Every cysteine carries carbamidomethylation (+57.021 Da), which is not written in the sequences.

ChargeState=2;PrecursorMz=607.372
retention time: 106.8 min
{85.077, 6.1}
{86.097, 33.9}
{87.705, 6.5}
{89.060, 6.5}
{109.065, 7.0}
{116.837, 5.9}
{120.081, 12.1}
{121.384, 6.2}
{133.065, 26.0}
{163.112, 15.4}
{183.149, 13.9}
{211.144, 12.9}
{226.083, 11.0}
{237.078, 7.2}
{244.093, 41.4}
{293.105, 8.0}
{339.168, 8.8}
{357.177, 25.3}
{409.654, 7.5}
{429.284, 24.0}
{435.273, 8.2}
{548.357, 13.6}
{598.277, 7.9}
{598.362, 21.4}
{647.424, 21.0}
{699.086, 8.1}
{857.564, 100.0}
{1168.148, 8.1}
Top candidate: QDIPIVIIFR
ID confidence: very strong, 99%
Mods: none
Chemical formula: C58H96N14O14
Monoisotopic mass: 1212.7230 Da
Explained intensity: 73%
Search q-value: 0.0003
From protein: DNA-directed RNA polymerase II subunit RPB2 (RPB2, P08518)
Precursor neutral mass: 1212.729 Da
Fragment matches: 435.273 (y3); 548.357 (y4); 647.424 (y5); 857.564 (y7); 429.284 (y7 2+); 244.093 (b2); 357.177 (b3); 226.083 (b2-H2O); 339.168 (b3-H2O); 598.362 (precursor-H2O 2+); 183.149 (int(IP-CO)); 211.144 (int(IP)); 86.097 (L/I immonium); 120.081 (F immonium)

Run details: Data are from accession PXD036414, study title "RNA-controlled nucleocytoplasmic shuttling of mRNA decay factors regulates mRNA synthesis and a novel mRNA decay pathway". The biological material was derived from Saccharomyces cerevisiae. The sample: treatment: anti-FLAG pull-down (bait Xrn1-FLAG); extract: SDS-PAGE in-gel tryptic digest. The peptides result from digestion with trypsin. Fragmentation: HCD; instrument: Q Exactive.